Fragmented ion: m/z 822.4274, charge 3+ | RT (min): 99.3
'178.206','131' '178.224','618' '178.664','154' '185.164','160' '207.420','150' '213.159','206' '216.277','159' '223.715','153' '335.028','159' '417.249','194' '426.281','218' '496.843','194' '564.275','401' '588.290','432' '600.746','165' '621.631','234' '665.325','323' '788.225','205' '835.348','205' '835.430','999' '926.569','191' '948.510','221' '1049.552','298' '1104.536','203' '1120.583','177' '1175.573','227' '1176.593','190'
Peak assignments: 564.28 (y4), 665.33 (y5 +T), 835.43 (y7 +GL), 948.51 (y8 +L), 1049.55 (y9 +T), 1120.58 (y10 +A), 1176.59 (y22^2+), 213.16 (b2 +IV), 417.25 (b4 +GF), 1104.54 (b10), 1175.57 (b11 +A), 185.16 (a2)
First choice: IVGFDVDLMNAVAATLGLTPEYR (almost certain)
PTMs: none; Formula: C111H177N27O34S; Precursor mass error: -2.8 ppm; Bond coverage: 11 of 22; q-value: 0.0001; Protein: ABC-type amino acid transport system, secreted component (MSMEG_3235, A0QXB0); Position in protein: 78-100; Protein's organism: Mycolicibacterium smegmatis; Measured neutral mass: 2464.260 Da; Order not fixed by the main ion series: G3-F4, D5-N10, V12-A13, G17-L18, P20-R23

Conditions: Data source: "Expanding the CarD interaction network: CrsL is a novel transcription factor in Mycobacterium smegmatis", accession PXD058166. This one is from Mycolicibacterium smegmatis. Experimental condition: material: cells; genotype: ApeB-FLAG; treatment: anhydrotetracycline induction; dose: 10 ng/mL anhydrotetracycline; time: stationary phase (24 h); medium: Middlebrook 7H9 with 0.2% glycerol and 0.05% Tween 80; extract: anti-FLAG immunoprecipitation eluate. The digestion used trypsin. Fragmentation: HCD; instrument: Orbitrap Fusion Lumos.